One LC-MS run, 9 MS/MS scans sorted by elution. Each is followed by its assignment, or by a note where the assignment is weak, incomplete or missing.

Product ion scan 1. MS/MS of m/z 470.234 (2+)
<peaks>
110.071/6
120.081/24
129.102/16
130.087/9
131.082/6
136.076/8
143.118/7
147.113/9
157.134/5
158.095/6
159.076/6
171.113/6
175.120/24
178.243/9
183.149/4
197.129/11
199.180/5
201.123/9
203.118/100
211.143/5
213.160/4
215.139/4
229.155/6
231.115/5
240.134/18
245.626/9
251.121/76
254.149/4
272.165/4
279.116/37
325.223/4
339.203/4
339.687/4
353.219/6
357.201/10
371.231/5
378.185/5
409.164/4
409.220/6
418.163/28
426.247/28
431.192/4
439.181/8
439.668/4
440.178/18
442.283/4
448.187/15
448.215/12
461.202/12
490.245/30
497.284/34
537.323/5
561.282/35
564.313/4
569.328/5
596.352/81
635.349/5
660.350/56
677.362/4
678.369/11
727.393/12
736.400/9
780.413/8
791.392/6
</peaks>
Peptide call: FMVAPM(ox)AR selected as M+1
Chance of being right: 0.99
Chemical formula: C41H67N11O10S2 | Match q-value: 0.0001 | Measured neutral mass: 938.453 Da (M+1 peak)
Fragment assignments: {"y6-CH4SO+": 596.35, "a2+": 251.12, "y6+": 660.35, "b2+": 279.12, "y5+": 561.28, "y5-CH4SO+": 497.28, "y4+": 490.25, "y4-CH4SO+": 426.25, "imm F": 120.08, "y1+": 175.12, "y7-CH4SO+": 727.39, "y4++": 245.63, "y1-NH3+": 158.10, "y7+": 791.39, "b3+": 378.19}

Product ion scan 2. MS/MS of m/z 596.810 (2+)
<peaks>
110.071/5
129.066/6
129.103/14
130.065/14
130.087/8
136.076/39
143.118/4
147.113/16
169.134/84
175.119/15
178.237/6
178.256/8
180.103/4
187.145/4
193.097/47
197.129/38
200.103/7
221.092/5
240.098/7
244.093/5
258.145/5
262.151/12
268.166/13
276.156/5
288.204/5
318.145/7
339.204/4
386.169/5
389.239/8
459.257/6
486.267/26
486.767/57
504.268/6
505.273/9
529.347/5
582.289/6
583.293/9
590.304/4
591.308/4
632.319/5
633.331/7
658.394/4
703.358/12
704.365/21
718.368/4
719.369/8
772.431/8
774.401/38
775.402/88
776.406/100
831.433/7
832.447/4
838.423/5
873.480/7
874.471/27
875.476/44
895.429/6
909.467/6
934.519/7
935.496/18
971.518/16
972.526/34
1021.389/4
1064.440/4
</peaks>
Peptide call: GYPVAAQDLEK selected as M+2
Chance of being right: 0.99
Chemical formula: C53H83N13O18 | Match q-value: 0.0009 | Measured neutral mass: 1191.605 Da (M+2 peak)
Fragment assignments: {"y7+ 13C2": 776.41, "y7+ 13C": 775.40, "a2+": 193.10, "imm Y": 136.08, "y7+": 774.40, "y6+ 13C": 704.37, "y1+": 147.11, "y1-H2O+": 129.10, "int PVA": 268.17, "y6+": 703.36, "y4+ 13C": 505.27, "int PVAAQD 13C": 583.29, "y3+": 389.24, "y1-NH3+": 130.09, "b3+": 318.15, "y4+": 504.27, "int PVAAQD": 582.29, "b2+": 221.09, "int AAQD": 386.17, "y2+": 276.16, "y5+": 632.32, "y2-H2O+": 258.15, "int PVAA": 339.20}

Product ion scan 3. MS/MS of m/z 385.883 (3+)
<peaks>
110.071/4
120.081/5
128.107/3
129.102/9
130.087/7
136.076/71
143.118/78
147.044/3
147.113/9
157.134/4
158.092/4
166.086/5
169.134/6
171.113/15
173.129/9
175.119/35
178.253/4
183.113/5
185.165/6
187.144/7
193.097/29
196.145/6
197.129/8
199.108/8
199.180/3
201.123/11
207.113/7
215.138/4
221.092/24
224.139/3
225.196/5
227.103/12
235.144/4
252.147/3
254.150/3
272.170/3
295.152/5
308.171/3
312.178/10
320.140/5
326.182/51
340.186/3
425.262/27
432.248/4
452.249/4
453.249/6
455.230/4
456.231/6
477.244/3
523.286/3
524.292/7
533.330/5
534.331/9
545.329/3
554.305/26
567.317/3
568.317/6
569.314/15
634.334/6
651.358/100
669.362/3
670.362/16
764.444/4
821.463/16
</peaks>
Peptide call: AVYGLPEIHR selected as M+1
Chance of being right: 0.99
Chemical formula: C53H83N15O14 | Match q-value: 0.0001 | Measured neutral mass: 1154.627 Da (M+1 peak)
Fragment assignments: {"y5+": 651.36, "a2+": 143.12, "imm Y": 136.08, "y5++": 326.18, "y1+": 175.12, "int YG-CO": 193.10, "y3+": 425.26, "y4+": 554.31, "int YG": 221.09, "y7+": 821.46, "b2+": 171.11, "int PE": 227.10, "y2+": 312.18, "int PE-CO": 199.11, "y5-NH3+": 634.33, "y2-NH3+": 295.15, "y6+": 764.44, "y1-NH3+": 158.09, "imm H": 110.07, "int PEIH": 477.24, "int LPE": 340.19}

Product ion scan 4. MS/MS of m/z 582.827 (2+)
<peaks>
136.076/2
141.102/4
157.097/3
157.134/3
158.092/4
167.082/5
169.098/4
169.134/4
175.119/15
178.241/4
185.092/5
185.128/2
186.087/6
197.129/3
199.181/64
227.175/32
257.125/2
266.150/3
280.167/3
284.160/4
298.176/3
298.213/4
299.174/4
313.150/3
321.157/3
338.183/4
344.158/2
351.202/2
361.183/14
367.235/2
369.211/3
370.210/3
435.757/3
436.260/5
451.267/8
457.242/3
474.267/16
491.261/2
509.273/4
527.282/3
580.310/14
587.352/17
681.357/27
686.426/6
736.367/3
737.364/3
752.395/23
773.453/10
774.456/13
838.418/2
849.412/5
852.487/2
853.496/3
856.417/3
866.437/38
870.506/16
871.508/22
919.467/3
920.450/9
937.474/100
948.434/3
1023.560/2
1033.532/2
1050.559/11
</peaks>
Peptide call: LLANATELYR selected as M+1
Chance of being right: 0.99
Chemical formula: C52H86N14O16 | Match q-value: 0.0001 | Measured neutral mass: 1163.639 Da (M+1 peak)
Fragment assignments: {"y8+": 937.47, "a2+": 199.18, "y7+": 866.44, "b2+": 227.18, "y5+": 681.36, "y6+": 752.40, "y1+": 175.12, "y4+": 580.31, "y9+": 1050.56, "y8-NH3+": 920.45, "y3+": 451.27, "int AN": 186.09, "y7-NH3+": 849.41, "y2+": 338.18, "b3+": 298.21, "int LAN": 299.17, "y1-NH3+": 158.09, "int LANA": 370.21, "y8-H2O+": 919.47, "int LA-CO": 157.13, "y2-NH3+": 321.16, "imm Y": 136.08, "int LA": 185.13, "int ANA": 257.13, "y9-NH3+": 1033.53}

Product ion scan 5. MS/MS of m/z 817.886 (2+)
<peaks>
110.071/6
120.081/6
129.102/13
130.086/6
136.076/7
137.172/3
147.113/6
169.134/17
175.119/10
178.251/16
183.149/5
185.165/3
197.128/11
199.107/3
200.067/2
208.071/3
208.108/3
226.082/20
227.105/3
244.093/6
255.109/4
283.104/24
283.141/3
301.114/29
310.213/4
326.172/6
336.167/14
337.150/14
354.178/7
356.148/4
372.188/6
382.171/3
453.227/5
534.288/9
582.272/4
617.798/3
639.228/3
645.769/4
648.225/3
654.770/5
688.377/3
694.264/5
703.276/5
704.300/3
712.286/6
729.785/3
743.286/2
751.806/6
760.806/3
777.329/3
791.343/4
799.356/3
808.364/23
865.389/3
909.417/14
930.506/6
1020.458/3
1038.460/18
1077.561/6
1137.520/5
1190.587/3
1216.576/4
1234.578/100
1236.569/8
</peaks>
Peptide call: ENGVPVETPEEMFR selected as M+1
Chance of being right: 0.99
Chemical formula: C70H108N18O25S | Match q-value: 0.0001 | Measured neutral mass: 1633.757 Da (M+1 peak)
Fragment assignments: {"y10+": 1234.58, "b3+": 301.11, "b3-H2O+": 283.10, "y6+": 808.36, "b2-H2O+": 226.08, "y8+": 1038.46, "int VP-CO": 169.13, "y7+": 909.42, "int VP": 197.13, "y1+": 175.12, "int PVE": 326.17, "b2+": 244.09, "imm F": 120.08, "y9+": 1137.52, "y3+": 453.23, "y4+": 582.27, "y6-NH3+": 791.34, "int PEE": 356.15, "y10-H2O+": 1216.58, "y8-H2O+": 1020.46, "b4-H2O+": 382.17, "int PE": 227.11, "int TP": 199.11, "y10++": 617.80}

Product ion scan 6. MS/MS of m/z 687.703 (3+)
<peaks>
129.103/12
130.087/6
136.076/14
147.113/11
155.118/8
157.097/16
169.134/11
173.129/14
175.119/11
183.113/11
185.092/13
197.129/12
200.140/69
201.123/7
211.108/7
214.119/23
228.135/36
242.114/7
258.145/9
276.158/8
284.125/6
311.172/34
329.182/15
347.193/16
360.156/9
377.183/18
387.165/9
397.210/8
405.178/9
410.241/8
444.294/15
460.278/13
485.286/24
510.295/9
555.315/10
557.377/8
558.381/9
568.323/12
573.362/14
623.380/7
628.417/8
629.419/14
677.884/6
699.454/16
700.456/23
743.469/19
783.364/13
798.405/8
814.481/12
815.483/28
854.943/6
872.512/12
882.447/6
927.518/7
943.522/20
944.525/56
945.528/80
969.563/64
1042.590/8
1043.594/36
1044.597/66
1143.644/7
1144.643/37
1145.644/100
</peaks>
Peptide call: GVPVIWLQEGVVHEEAAAR selected as M+1
Chance of being right: 0.40
Measured neutral mass: 2060.087 Da (M+1 peak)
Fragment assignments: {"b2+": 157.10, "y7+": 783.36, "a2+": 129.10, "y1+": 175.12, "y8+": 882.45}

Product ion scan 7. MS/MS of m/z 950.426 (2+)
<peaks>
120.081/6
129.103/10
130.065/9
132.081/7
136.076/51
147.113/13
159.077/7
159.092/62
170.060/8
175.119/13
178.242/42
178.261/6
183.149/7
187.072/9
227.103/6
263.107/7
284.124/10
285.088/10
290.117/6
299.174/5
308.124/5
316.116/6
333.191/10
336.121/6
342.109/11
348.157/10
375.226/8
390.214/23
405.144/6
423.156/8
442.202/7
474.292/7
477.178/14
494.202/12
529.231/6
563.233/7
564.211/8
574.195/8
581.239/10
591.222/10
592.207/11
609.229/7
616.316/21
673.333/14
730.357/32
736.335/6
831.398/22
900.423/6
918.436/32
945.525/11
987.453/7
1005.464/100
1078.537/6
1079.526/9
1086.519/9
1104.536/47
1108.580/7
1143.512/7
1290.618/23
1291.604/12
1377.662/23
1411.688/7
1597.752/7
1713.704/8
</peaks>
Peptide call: WN(deam)GYSWVSSTGGPEGWK selected as M+1
Chance of being right: 0.90
Chemical formula: C88H115N21O27 | Measured neutral mass: 1898.837 Da (M+1 peak)
Fragment assignments: {"y10+": 1005.46, "imm W": 159.09, "imm Y": 136.08, "y11+": 1104.54, "y7+": 730.36, "y9+": 918.44, "y3+": 390.21, "y13+": 1377.66, "y12+": 1290.62, "y8+": 831.40, "y5+": 616.32, "y6+": 673.33, "y1+": 147.11, "int GYSW": 494.20, "b5-NH3+": 592.21, "b3-NH3+": 342.11, "y1-H2O+": 129.10, "int GPE": 284.12, "a5+": 581.24, "b5-H2O+": 591.22, "b2-NH3+": 285.09, "y2+": 333.19, "y11-H2O+": 1086.52, "int EG": 187.07, "y15+": 1597.75, "y10-H2O+": 987.45, "b5+": 609.23, "int TG": 159.08, "int PE": 227.10, "int N(deam)GY": 336.12, "y9-H2O+": 900.42, "int GYS-H2O": 290.12, "int GYS": 308.12}

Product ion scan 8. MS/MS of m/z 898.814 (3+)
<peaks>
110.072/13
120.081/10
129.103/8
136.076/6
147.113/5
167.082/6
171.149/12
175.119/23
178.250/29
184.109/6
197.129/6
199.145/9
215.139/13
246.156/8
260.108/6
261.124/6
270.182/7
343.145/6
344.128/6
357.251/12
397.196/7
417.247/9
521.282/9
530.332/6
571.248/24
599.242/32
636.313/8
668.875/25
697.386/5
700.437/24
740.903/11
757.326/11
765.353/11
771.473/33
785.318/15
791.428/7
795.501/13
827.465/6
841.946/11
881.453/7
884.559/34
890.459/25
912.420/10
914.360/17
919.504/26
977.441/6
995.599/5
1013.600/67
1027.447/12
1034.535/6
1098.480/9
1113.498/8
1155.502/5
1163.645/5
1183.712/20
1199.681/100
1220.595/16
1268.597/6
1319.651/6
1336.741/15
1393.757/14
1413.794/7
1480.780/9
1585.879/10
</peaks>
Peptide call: QMTVSTFAEITATEPYKPLVEPLK selected as M+1
Chance of being right: 0.90
Chemical formula: C123H197N27O38S | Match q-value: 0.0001 | Measured neutral mass: 2693.420 Da (M+1 peak)
Fragment assignments: {"y10+": 1183.71, "y7+": 795.50, "y3+": 357.25, "imm F": 120.08, "y14+": 1585.88, "y1-H2O+": 129.10, "y12+": 1413.79, "b9-H2O+": 977.44, "b2+": 260.11, "imm Y": 136.08, "b3-H2O+": 343.15, "b3-NH3+": 344.13, "y1+": 147.11}

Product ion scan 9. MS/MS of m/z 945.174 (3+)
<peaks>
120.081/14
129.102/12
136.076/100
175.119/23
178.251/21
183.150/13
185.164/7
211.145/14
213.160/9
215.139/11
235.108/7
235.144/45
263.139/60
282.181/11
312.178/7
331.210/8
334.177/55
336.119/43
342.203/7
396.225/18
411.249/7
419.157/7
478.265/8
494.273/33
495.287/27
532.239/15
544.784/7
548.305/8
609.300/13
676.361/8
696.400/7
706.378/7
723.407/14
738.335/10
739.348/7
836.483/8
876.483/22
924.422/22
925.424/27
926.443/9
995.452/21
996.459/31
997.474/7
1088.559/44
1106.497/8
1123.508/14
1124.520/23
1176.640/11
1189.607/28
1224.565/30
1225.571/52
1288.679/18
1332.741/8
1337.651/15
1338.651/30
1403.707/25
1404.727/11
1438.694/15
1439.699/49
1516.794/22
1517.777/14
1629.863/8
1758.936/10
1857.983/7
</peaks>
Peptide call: VYAFPLANVVEIIDVTPDSIQHVHR selected as M+1
Chance of being right: 0.99
Chemical formula: C130H202N34O37 | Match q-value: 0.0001 | Measured neutral mass: 2832.500 Da (M+1 peak)
Fragment assignments: {"imm Y": 136.08, "b2+": 263.14, "b3+": 334.18, "a2+": 235.14, "y9+": 1088.56, "y10+": 1189.61, "y12+": 1403.71, "y1+": 175.12, "y7+": 876.48, "y13+": 1516.79, "y11+": 1288.68, "int PLAN": 396.23, "imm F": 120.08, "int PL": 211.15, "int PL-CO": 183.15, "int PLA": 282.18, "y21++": 1176.64, "y4+": 548.31, "y5+": 676.36, "y14+": 1629.86, "y9++": 544.78, "y2+": 312.18, "int VEI": 342.20, "int YA": 235.11, "y16+": 1857.98, "y3+": 411.25}

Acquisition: The sample derives from Moorella thermoacetica ATCC 39073. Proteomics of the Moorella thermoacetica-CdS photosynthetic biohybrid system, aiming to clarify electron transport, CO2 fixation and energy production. Recorded for this sample: strain: ATCC 39073. Digestion of the proteins employed trypsin. Spectra from Orbitrap Fusion Lumos, fragmentation method HCD.